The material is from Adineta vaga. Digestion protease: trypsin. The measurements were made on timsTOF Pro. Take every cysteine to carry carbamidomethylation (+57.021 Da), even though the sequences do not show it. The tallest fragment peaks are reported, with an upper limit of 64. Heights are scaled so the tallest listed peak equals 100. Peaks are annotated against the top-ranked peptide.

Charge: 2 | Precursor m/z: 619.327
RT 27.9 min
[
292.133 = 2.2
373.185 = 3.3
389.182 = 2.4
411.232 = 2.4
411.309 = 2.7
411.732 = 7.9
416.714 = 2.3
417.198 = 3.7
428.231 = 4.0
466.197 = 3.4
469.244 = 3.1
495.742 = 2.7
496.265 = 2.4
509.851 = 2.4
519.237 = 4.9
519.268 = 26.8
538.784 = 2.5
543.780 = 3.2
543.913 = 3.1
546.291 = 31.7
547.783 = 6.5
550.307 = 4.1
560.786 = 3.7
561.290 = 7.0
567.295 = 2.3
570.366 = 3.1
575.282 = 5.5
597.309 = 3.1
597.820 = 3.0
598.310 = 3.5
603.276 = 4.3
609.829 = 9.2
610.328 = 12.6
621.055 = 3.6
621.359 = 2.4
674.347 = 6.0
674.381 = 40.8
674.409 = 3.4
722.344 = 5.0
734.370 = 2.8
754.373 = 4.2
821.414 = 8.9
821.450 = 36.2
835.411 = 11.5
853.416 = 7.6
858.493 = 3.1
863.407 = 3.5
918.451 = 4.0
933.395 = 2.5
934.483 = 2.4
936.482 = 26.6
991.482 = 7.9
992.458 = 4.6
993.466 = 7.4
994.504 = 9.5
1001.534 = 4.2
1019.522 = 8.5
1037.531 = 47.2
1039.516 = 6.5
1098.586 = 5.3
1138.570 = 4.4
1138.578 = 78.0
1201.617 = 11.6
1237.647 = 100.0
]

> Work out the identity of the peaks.
y4 = 546.291; y5 = 674.381; y6 = 821.450; y6++ = 411.232; y7 = 936.482; y8 = 1037.531; y8++ = 519.268; y9 = 1138.578; b4 = 417.198; b7 = 821.414; b8 = 934.483; y8-H2O = 1019.522; y9-H2O++ = 560.786; b6-H2O = 674.347; precursor-H2O++ = 610.328; precursor = 1237.647

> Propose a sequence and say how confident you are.
1. VTTDFKEIER (99%)

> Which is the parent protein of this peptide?
Arf-GAP domain-containing protein (EDS130_LOCUS30272, A0A815G7E1, Adineta ricciae), residues 232 to 241 (shared; other genes: 8).

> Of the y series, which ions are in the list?
y4, y5, y6, y7, y8 and y9.

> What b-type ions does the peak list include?
b4, b7 and b8.

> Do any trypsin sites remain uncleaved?
The chain stayed uncut after K6, which makes 1.